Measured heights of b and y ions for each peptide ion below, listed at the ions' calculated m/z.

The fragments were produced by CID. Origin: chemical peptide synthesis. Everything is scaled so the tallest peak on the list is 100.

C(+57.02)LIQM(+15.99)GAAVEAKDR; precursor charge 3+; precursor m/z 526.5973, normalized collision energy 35
175.119 3 y1+
245.143 2 y4++
274.122 13 b2+
290.146 1 y2+
309.664 1 y5++
359.198 4 y6++
387.206 11 b3+
394.717 3 y7++
418.241 3 y3+
430.235 2 y8++
458.746 10 y9++
489.278 6 y4+
515.265 7 b4+
532.264 3 y10++
596.293 33 y11++
618.321 8 y5+
652.835 100 y12++
662.300 1 b5+
702.336 5 b13++
709.377 5 y13++
717.389 4 y6+
719.321 2 b6+
788.426 4 y7+
790.359 3 b7+
859.463 1 y8+
861.396 3 b8+
916.485 1 y9+
960.464 1 b9+
1063.520 1 y10+
1089.507 1 b10+
1160.544 1 b11+
1191.579 1 y11+

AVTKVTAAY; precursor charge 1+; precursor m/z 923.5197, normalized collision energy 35
272.160 1 b3+
324.155 1 y3+
400.255 8 b4+
425.203 1 y4+
499.324 20 b5+
524.271 1 y5+
600.372 12 b6+
652.366 3 y6+
671.409 48 b7+
742.446 100 b8+
753.414 6 y7+
852.483 1 y8+

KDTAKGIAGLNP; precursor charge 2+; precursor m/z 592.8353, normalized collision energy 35
230.114 5 y2+
244.129 4 b2+
301.169 2 b6++
343.198 4 y3+
345.177 2 b3+
385.232 2 y8++
393.229 7 b8++
400.219 3 y4+
416.214 4 b4+
471.256 5 y5+
471.274 5 y10++
478.282 10 b10++
528.788 24 y11++
535.304 95 b11++
544.309 35 b5+
584.340 100 y6+
601.330 1 b6+
641.362 1 y7+
714.414 9 b7+
769.457 8 y8+
785.452 8 b8+
840.494 2 y9+
842.473 4 b9+
941.541 11 y10+
955.557 18 b10+
1056.568 7 y11+
1069.600 6 b11+

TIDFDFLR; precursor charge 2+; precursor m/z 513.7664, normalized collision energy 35
175.119 1 y1+
215.139 20 b2+
275.653 1 y4++
288.203 1 y2+
330.166 7 b3+
406.701 1 y6++
435.271 3 y3+
463.243 1 y7++
477.234 2 b4+
550.298 5 y4+
592.261 2 b5+
697.367 10 y5+
739.330 1 b6+
812.394 100 y6+
852.414 1 b7+
925.478 1 y7+

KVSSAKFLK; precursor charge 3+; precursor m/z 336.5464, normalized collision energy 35
147.113 10 y1+
158.105 1 b3++
204.136 5 y3++
228.171 1 b2+
237.140 1 b5++
260.197 6 y2+
268.184 3 y4++
303.702 2 y5++
315.203 9 b3+
347.218 3 y6++
374.721 3 b7++
390.734 26 y7++
402.235 2 b4+
407.265 19 y3+
431.263 14 b8++
440.269 100 y8++
473.272 14 b5+
535.360 3 y4+
601.367 2 b6+
606.397 1 y5+
693.429 2 y6+
748.435 1 b7+
780.461 1 y7+

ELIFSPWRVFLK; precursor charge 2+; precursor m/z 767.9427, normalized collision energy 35
243.134 16 b2+
260.197 7 y2+
356.218 11 b3+
407.265 8 y3+
473.287 8 y7++
503.286 3 b4+
506.334 8 y4+
515.279 1 b8++
516.803 7 y8++
564.814 3 b9++
590.318 33 b5+
590.337 33 y9++
638.348 5 b10++
646.879 40 y10++
662.435 8 y5+
687.371 1 b6+
694.890 4 b11++
703.421 30 y11++
848.514 6 y6+
873.451 1 b7+
945.567 100 y7+
1029.552 10 b8+
1032.599 68 y8+
1128.620 20 b9+
1179.667 53 y9+
1275.688 35 b10+
1292.751 8 y10+
1388.772 34 b11+
1405.835 1 y11+

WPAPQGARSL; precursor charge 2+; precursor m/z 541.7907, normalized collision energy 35
219.134 3 y2+
252.150 1 y5++
284.139 8 b2+
316.180 2 y6++
355.176 41 b3+
364.706 36 y7++
375.235 3 y3+
400.225 18 y8++
432.727 3 b8++
446.272 3 y4+
448.751 26 y9++
452.229 2 b4+
476.243 19 b9++
503.294 15 y5+
580.288 1 b5+
631.352 6 y6+
637.309 1 b6+
708.346 1 b7+
728.405 100 y7+
799.442 29 y8+
864.448 2 b8+
896.495 19 y9+
951.480 5 b9+

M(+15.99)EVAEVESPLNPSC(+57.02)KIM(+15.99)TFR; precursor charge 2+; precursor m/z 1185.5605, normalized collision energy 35
376.154 8 b3+
423.235 5 y3+
447.191 4 b4+
570.270 6 y4+
576.233 6 b5+
635.308 2 y10++
675.302 7 b6+
683.354 11 y5+
691.850 1 y11++
740.376 14 y12++
783.892 4 y13++
804.344 11 b7+
811.449 2 y6+
848.413 6 y14++
891.376 14 b8+
897.948 14 y15++
962.469 3 y16++
971.480 6 y7+
974.447 2 b17++
997.987 15 y17++
1047.522 12 y18++
1058.512 5 y8+
1101.513 7 b10+
1112.043 2 y19++
1155.565 100 y9+
1215.556 9 b11+
1269.608 28 y10+
1312.609 2 b12+
1382.692 8 y11+
1399.641 2 b13+
1479.745 88 y12+
1559.672 1 b14+
1566.777 62 y13+
1687.767 2 b15+
1695.819 34 y14+
1794.888 14 y15+
1800.851 5 b16+
1923.930 5 y16+
1947.886 3 b17+
1994.967 5 y17+

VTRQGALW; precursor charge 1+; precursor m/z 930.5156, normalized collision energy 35
318.181 1 y2+
357.224 37 b3+
446.240 3 y4+
485.283 17 b4+
542.305 7 b5+
574.298 26 y5+
613.342 36 b6+
726.426 100 b7+
730.399 24 y6+
831.447 8 y7+

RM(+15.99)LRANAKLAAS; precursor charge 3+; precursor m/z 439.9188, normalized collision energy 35
177.087 12 y2+
209.118 1 b3++
245.155 1 y5++
248.124 2 y3+
287.168 6 b4++
304.144 2 b2+
322.687 4 b5++
337.695 4 y7++
361.208 3 y4+
373.214 3 y8++
379.708 3 b6++
415.227 20 b7++
451.264 1 y9++
479.274 43 b8++
489.303 3 y5+
507.806 4 y10++
535.816 45 b9++
560.340 5 y6+
571.335 100 b10++
573.329 1 b4+
581.324 3 y11++
606.853 66 b11++
644.366 1 b5+
674.383 2 y7+
745.420 1 y8+
758.409 1 b6+
829.446 1 b7+
957.541 1 b8+